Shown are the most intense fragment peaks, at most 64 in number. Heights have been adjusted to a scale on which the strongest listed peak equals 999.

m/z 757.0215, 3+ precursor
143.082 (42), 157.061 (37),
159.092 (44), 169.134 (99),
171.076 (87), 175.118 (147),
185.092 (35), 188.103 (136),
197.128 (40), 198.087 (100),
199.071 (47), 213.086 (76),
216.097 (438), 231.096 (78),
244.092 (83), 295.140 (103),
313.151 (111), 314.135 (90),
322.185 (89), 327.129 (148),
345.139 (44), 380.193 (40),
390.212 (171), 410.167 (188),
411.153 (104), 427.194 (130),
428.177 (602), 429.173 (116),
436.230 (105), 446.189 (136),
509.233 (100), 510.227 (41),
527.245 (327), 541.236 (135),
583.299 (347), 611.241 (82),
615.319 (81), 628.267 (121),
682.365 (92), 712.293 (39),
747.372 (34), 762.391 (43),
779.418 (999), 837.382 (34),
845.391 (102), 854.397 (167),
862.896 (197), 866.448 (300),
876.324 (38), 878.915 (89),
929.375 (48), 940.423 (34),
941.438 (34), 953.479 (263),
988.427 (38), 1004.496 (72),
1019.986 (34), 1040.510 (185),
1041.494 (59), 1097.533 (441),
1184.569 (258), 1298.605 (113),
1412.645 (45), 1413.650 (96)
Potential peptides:
1. NTETVPSQNNSGSSSPVFNFR	confident, 99%
Mass error: +0.9 ppm
Intensity explained: 78%
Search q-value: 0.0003
Species: Rattus norvegicus
Measured neutral mass: 2268.043 Da
Annotation: int(VP-CO) = 169.134 | y1 = 175.118 | int(PS) = 185.092 | a2 = 188.103 | int(VP) = 197.128 | b2-H2O = 198.087 | b2-NH3 = 199.071 | int(TE-H2O) = 213.086 | b2 = 216.097 | int(TE) = 231.096 | int(PSQ-H2O) = 295.140 | int(PSQ) = 313.151 | y2 = 322.185 | b3-H2O = 327.129 | b3 = 345.139 | y6²⁺ = 390.212 | int(PSQN) = 427.194 | b4-H2O = 428.177 | y3 = 436.230 | b4 = 446.189 | b5-H2O = 527.245 | int(PSQNN) = 541.236 | y4 = 583.299 | int(PSQNNS) = 628.267 | y5 = 682.365 | y6-NH3 = 762.391 | y6 = 779.418 | y16-NH3²⁺ = 854.397 | y16²⁺ = 862.896 | y7 = 866.448 | y8 = 953.479 | y9 = 1040.510 | y10 = 1097.533 | y11 = 1184.569 | y12 = 1298.605 | y13 = 1412.645

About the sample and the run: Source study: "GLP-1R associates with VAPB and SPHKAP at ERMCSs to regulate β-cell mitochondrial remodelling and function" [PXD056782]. Source organism: Rattus norvegicus. Experimental condition: material: beta cell line (insulinoma cells); extract: anti-FLAG co-immunoprecipitate, on-bead tryptic digest. The peptides result from digestion with trypsin. Mass spectrometer Q Exactive, fragmentation HCD.